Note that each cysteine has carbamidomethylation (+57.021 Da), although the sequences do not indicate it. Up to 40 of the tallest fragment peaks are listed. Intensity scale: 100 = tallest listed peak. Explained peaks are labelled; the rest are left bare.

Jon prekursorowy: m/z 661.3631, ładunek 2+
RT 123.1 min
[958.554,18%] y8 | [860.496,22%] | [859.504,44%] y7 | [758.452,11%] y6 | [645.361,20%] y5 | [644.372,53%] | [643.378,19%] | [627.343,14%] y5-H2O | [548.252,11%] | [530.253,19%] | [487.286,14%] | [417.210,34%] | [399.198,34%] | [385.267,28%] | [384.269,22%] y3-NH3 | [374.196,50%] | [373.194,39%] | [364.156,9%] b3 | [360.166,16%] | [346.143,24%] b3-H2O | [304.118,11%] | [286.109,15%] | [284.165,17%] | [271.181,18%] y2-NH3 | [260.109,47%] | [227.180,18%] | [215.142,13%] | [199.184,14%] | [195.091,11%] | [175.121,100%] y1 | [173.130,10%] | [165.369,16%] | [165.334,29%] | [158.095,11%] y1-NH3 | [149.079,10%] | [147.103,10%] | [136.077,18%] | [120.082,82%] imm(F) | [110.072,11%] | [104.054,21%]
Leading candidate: DTFVTLDEILR 99%
PTMs: none
Chemical formula: C59H96N14O20
Precursor error: +14.5 ppm
Intensity explained: 38%
Bonds covered: 5 of 10
Species: Homo sapiens
Order not fixed by the main ion series: D1-F3, D7-L10

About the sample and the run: Sample source (organism): Homo sapiens. The protein sample was treated with trypsin for digestion. Instrument = Q Exactive; fragmentation = HCD.